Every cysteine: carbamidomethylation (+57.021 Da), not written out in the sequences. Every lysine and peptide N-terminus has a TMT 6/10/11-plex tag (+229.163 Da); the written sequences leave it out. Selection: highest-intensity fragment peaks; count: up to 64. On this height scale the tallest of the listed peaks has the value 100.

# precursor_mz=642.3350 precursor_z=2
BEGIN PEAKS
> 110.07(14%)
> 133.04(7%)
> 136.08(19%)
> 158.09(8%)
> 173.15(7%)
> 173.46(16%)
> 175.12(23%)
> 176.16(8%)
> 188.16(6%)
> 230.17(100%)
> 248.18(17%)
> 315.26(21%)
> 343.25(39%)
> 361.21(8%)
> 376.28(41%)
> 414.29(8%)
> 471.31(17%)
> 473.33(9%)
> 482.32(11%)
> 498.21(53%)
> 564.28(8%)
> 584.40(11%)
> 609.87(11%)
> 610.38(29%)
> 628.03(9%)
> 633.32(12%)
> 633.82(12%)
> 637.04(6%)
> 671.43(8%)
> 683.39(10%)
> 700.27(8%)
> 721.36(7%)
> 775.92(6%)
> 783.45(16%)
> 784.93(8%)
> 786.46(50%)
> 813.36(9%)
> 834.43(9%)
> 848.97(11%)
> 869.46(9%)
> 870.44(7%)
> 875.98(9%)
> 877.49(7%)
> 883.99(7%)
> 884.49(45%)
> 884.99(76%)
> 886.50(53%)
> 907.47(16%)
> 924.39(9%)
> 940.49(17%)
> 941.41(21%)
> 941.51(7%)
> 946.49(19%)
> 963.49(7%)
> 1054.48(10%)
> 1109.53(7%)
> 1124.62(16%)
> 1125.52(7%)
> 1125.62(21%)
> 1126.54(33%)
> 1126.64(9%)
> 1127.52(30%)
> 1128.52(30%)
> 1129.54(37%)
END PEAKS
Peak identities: imm(C(cam)) = 133.04 | imm(Y) = 136.08 | y1-NH3 = 158.09 | y1 = 175.12 | tag ion = 230.17 | a1 = 315.26 | b1 = 343.25 | b2 = 471.31 | y3 = 498.21 | b3 = 584.40 | precursor-H2O++ = 633.32 | precursor-NH3++ = 633.82 | b4 = 671.43 | y5 = 700.27 | b5 = 786.46 | y6 = 813.36 | y7-NH3 = 924.39 | y7 = 941.41 | b6 = 946.49
Best match: IQLSDCYR
P(correct): 99%
Elemental formula: C52[13C]4H91N14[15N]O17S; Monoisotopic mass: 1282.6543 Da; Precursor error: +0.9 ppm; Bonds covered: 7 of 7; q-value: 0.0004; Organism: Homo sapiens; Neutral mass: 1282.655 Da

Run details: The sample derives from Homo sapiens. Recorded for this sample: material: sperm from semen; clinical group: normal. Digested with trypsin. Fragmentation was carried out by HCD, with Orbitrap Fusion as the instrument.